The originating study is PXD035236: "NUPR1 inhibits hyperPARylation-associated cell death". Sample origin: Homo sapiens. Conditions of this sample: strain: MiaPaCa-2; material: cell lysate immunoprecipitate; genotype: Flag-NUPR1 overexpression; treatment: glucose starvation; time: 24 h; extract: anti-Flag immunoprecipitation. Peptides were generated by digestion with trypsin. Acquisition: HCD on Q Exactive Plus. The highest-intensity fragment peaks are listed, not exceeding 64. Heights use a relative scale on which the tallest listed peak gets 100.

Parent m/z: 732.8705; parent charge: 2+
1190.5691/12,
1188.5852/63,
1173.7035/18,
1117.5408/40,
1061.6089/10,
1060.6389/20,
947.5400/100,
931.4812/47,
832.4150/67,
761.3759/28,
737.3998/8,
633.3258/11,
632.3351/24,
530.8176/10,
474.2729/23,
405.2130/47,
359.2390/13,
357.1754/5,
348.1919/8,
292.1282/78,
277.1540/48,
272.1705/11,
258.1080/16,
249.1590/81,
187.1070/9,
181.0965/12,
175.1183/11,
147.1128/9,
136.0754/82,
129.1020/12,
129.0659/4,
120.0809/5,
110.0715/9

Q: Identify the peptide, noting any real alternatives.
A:
1) YLAGEVAESADIAR [very high]

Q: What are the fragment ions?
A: y(1) at 175.12 | y(3) at 359.24 | y(6) at 632.34 | y(7) at 761.38 | y(8) at 832.42 | y(9) at 931.48 | y(11) at 1117.54 | y(12) at 1188.59 | b(2) at 277.15 | b(3) at 348.19 | b(4) at 405.21 | b(6) at 633.33 | a(2) at 249.16 | internal AG at 129.07 | internal AGE at 258.11 | internal AGEV at 357.18 | imm Y at 136.08

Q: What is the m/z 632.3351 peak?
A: The peak at m/z 632.3351 is assigned to y(6), which represents the last 6 residues (SADIAR), charge 1+.

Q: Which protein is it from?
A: SAC3 domain-containing protein 1 (SAC3D1, A6NKF1), residues 127 to 140.

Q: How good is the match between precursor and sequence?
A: m/z calculated: 732.8701. Resulting error: +0.6 ppm.

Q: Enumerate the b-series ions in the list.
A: b2, b3, b4 and b6.